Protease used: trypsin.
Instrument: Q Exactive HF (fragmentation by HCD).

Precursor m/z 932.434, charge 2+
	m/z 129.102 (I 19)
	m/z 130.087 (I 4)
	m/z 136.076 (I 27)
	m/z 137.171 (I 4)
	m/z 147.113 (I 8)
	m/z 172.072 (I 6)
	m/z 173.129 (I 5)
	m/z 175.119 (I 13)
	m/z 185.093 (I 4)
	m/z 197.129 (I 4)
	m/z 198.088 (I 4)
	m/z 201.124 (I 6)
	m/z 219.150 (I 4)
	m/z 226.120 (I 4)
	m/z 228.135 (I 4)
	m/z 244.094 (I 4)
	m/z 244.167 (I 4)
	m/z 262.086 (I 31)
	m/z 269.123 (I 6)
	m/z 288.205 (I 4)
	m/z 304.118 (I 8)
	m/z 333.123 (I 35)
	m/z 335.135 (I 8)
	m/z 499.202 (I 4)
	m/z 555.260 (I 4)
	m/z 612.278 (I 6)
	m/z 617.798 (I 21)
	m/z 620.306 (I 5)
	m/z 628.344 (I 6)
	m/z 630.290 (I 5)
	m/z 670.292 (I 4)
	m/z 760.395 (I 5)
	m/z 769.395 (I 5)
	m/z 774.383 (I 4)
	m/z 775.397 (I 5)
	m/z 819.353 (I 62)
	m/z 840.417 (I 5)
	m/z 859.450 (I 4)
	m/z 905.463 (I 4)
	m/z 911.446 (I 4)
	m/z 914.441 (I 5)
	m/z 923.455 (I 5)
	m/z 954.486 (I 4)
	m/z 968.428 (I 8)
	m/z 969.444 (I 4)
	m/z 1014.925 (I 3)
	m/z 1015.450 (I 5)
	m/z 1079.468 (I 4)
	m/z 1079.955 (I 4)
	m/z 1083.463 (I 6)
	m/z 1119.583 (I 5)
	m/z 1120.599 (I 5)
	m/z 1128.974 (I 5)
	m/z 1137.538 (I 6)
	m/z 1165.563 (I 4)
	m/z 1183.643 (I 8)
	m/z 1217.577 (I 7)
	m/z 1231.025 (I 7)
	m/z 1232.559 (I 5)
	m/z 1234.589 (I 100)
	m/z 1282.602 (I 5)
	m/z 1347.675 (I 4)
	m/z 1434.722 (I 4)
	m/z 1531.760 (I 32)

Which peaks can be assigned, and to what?
175.12: y1 +R; 911.45: y7; 1137.54: y9 +PE; 1234.59: y10 +P; 617.80: y10^2+; 1347.68: y11 +I; 1531.76: y13 +PS; 262.09: b2 +M[Oxidation]N; 333.12: b3 +A; 630.29: b6 +PSI; 198.09: b2-CH4SO; 269.12: b3-CH4SO; 499.20: b5-H2O; 612.28: b6-H2O; 760.40: b8-CH4SO; 173.13: int. SI-CO; 185.09: int. PS; 201.12: int. SI; 244.09: int. EN

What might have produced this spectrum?
M[Oxidation]NAPSIPPENFTC[Carbamidomethyl]LTR, probability 0.90

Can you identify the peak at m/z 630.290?
It is b6 at m/z 630.290: the first 6 residues (MNAPSI), charge 1+.

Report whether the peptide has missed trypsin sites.
No site was missed.

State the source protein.
Malate dehydrogenase (pdam_00002817, A0A3M6U9A5, Pocillopora damicornis), residues 191 to 206 (not unique: other genes encoding it, 1).

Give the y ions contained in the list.
y1, y7, y9, y10, y11 and y13.